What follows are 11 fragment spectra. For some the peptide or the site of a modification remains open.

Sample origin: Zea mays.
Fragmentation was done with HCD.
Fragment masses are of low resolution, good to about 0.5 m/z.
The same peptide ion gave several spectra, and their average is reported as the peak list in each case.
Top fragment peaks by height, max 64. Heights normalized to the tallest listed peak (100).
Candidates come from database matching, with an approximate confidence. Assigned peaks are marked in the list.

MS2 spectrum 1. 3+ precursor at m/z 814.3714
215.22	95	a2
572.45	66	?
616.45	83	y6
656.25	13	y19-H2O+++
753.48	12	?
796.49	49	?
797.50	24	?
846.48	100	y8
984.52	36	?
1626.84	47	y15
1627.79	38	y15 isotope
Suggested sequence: IETNGATKPDN[+0.9840]GVC[+57.0215]HDDSSAPVR
Chance of being right: 0.50
Next best: IETN[+0.9840]GATKPDNGVC[+57.0215]HDDSSAPVR (prob. 0.10); other (prob. 0.40)

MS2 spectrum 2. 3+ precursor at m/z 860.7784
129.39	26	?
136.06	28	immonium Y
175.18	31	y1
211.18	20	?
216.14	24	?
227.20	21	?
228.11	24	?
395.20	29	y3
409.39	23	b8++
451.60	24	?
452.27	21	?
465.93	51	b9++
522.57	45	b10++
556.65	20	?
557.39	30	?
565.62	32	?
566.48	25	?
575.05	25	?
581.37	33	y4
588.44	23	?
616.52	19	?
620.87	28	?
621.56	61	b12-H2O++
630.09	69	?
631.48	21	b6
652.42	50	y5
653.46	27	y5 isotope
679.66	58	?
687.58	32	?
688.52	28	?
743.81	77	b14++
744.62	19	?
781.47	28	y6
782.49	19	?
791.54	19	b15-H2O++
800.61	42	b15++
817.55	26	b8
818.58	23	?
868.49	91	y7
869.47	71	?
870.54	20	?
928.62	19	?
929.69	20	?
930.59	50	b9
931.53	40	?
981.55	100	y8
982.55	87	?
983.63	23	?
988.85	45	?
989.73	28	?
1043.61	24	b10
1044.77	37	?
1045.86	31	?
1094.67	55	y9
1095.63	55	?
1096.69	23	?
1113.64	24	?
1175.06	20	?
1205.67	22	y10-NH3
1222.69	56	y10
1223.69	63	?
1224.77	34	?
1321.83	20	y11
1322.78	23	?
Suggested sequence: GVVHTHEGILSQ[+0.9840]VQILSEAWGYR
Chance of being right: 0.55
Next best: GVVHTHEGILSQVQ[+0.9840]ILSEAWGYR (prob. 0.45)

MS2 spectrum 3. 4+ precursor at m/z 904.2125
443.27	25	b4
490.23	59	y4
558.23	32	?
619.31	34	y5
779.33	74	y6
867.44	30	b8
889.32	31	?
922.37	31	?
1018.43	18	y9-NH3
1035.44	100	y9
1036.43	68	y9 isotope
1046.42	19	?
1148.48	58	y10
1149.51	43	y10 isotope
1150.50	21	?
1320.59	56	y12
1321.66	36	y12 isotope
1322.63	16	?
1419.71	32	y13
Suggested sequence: FVPVPVEVAPELM[+15.9949]ASEDIAAIVTALNAAC[+57.0215]EAPFR
Chance of being right: 0.90
Next best: n/a

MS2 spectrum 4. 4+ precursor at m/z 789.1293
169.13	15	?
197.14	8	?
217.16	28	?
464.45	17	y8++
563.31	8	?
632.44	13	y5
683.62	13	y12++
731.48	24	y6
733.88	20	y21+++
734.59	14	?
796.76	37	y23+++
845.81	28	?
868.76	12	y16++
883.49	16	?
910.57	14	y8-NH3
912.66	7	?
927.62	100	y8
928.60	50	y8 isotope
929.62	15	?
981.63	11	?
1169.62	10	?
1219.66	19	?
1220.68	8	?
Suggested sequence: FDLM[+15.9949]LMGMGPDGHVASLFPGHPVVNENQK
Chance of being right: 0.40
Next best: FDLMLM[+15.9949]GMGPDGHVASLFPGHPVVNENQK (prob. 0.25); FDLMLMGM[+15.9949]GPDGHVASLFPGHPVVNENQK (prob. 0.20)

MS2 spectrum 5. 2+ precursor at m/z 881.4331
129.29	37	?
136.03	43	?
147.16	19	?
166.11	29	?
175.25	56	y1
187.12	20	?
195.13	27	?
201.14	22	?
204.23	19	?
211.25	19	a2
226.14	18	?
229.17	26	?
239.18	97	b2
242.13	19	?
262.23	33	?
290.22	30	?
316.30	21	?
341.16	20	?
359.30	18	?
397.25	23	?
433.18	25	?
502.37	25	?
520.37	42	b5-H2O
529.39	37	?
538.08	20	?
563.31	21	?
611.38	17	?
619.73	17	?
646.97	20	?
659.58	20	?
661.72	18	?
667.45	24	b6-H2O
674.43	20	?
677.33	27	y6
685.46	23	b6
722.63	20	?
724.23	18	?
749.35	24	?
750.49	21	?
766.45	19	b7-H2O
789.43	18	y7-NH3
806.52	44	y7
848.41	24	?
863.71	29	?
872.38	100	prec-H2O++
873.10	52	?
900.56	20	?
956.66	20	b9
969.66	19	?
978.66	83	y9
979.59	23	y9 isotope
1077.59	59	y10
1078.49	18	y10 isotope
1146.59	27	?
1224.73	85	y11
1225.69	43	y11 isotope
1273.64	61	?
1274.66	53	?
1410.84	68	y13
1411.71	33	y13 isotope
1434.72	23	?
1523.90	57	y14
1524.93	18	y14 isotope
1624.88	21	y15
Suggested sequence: HTLSVFVGDESGMINR
Chance of being right: 0.99
Next best: n/a

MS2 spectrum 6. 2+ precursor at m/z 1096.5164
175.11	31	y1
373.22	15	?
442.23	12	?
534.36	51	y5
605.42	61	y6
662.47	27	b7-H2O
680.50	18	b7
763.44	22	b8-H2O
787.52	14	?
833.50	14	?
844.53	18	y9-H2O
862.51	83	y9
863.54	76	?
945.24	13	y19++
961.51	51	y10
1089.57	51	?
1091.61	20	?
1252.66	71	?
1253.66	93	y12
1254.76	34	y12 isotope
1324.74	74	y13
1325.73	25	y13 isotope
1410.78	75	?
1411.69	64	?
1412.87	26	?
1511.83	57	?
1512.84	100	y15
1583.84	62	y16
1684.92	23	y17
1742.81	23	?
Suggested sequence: GFVFGTATSAYQ[+0.9840]VEGAASTNGR
Chance of being right: 0.99
Next best: n/a

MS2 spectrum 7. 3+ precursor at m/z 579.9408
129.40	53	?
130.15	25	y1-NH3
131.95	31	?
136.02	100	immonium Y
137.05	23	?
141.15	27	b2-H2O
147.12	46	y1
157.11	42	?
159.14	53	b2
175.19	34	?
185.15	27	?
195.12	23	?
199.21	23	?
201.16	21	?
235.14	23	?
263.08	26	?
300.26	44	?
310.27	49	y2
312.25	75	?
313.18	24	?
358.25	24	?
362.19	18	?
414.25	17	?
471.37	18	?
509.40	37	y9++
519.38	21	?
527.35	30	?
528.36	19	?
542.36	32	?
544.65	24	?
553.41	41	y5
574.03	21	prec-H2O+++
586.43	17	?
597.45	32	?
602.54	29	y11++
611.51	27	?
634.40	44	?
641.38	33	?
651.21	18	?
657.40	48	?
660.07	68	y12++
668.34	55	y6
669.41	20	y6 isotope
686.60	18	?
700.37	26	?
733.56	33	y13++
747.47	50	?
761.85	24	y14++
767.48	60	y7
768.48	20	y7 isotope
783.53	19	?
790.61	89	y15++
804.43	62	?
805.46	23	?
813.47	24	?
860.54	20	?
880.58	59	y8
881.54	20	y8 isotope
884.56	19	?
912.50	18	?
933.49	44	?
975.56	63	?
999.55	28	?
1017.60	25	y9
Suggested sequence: GTGGFDDAHLVN[+0.9840]GSVYK
Chance of being right: 0.99
Next best: n/a

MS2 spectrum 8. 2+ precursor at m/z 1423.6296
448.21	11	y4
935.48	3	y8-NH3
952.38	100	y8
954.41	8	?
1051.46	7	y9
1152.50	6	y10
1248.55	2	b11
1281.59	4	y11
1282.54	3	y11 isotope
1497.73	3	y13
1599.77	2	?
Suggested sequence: IEETAN[+0.9840]QSNM[+15.9949]LTSEETVPEYDTATR
Chance of being right: 0.35
Next best: IEETANQSN[+0.9840]M[+15.9949]LTSEETVPEYDTATR (prob. 0.35); IEETANQ[+0.9840]SNM[+15.9949]LTSEETVPEYDTATR (prob. 0.25)

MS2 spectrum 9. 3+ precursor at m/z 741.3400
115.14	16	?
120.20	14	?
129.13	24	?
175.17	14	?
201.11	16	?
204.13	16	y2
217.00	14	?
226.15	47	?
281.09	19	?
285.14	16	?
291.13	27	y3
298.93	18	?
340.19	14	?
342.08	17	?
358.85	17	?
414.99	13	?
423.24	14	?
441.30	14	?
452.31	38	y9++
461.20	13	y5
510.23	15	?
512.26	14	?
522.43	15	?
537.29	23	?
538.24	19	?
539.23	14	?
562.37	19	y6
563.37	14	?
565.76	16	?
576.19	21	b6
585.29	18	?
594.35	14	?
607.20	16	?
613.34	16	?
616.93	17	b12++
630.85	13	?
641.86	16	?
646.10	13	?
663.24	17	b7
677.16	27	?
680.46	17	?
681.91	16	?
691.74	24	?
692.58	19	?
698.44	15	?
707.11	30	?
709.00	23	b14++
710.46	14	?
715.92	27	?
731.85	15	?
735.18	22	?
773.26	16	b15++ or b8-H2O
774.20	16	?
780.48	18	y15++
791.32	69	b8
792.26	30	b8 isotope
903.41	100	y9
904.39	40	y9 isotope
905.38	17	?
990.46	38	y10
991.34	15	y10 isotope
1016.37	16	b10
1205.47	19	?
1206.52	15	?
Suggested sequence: KSEGSSSQPQN[+0.9840]TSPEDTGLSGK
Chance of being right: 0.65
Next best: KSEGSSSQ[+0.9840]PQNTSPEDTGLSGK (prob. 0.20); KSEGSSSQPQ[+0.9840]NTSPEDTGLSGK (prob. 0.10)

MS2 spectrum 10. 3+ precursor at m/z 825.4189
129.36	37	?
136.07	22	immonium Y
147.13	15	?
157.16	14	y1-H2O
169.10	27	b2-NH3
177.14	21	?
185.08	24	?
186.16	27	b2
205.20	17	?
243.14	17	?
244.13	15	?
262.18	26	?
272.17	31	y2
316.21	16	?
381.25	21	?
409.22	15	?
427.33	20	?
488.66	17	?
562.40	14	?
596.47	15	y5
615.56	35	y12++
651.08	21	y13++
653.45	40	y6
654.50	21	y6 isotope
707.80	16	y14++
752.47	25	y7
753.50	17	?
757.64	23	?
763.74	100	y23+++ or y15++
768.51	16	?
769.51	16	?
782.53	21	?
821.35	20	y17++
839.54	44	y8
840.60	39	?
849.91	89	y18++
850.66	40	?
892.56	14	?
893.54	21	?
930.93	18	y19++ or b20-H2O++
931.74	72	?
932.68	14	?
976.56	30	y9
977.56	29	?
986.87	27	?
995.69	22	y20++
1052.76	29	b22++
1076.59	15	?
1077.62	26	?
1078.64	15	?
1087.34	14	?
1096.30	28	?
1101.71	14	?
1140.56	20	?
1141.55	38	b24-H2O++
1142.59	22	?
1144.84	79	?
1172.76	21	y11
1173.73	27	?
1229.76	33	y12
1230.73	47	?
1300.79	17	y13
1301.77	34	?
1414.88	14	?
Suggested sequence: GQPSN[+0.9840]Q[+0.9840]YGGGLLAGPVHSVGPQVPR
Chance of being right: 0.50
Next best: GQPSN[+0.9840]QYGGGLLAGPVHSVGPQ[+0.9840]VPR (prob. 0.30); GQPSNQ[+0.9840]YGGGLLAGPVHSVGPQ[+0.9840]VPR (prob. 0.10)

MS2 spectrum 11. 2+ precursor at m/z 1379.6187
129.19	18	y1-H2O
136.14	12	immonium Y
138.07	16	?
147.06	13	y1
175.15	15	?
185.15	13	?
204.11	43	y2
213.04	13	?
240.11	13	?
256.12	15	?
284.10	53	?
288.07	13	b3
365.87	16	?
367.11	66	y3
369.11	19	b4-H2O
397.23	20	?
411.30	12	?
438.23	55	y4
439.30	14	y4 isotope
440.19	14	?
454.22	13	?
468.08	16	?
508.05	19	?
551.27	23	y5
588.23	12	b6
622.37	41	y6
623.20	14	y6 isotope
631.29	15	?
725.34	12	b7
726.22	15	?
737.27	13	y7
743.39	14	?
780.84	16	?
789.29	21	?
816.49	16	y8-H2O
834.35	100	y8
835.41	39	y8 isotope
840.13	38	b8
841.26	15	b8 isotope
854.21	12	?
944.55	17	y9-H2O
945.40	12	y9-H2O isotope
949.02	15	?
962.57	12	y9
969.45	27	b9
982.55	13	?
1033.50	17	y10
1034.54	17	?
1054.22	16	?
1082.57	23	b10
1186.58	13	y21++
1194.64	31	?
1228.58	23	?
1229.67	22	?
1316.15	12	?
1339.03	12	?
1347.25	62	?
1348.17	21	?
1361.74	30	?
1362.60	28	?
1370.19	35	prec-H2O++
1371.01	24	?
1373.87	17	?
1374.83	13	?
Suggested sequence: GETVSNHDELM[+15.9949]SN[+0.9840]FFAQPDALAYGK
Chance of being right: 0.55
Next best: GETVSNHDELM[+15.9949]SNFFAQ[+0.9840]PDALAYGK (prob. 0.40)